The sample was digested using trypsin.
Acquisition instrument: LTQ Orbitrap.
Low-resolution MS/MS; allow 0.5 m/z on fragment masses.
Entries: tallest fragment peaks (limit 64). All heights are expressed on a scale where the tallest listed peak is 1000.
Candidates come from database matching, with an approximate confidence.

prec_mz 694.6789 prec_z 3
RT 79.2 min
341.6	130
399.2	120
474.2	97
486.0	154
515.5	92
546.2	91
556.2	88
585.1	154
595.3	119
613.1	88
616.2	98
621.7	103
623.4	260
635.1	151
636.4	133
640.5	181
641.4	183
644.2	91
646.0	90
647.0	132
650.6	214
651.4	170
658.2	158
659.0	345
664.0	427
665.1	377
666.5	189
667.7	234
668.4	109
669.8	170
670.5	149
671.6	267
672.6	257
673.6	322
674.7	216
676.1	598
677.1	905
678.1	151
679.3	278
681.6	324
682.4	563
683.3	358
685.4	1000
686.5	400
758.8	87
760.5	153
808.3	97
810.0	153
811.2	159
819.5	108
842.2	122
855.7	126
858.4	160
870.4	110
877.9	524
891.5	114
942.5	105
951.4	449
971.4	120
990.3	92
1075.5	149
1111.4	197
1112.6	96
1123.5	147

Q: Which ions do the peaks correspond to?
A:
y4 585.1
y5 682.4
y9 1111.4
y9^2 556.2
y10^2 613.1
b8 858.4
b9 971.4
b12^2 636.4
b16^2 877.9
b17^2 951.4
y3 or b4 399.2

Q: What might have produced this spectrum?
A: SHSSAQFLIGDQEPWAFR[+6.0201] [very high, 99%]

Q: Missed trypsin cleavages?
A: Missed sites: 0.

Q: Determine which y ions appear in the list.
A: y4, y5, y9 and y10.

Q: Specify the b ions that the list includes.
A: b8, b9, b12, b16 and b17.

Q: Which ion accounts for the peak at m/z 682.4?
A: Assignment for m/z 682.4: y5, i.e. the last 5 residues (PWAFR), charge 1+.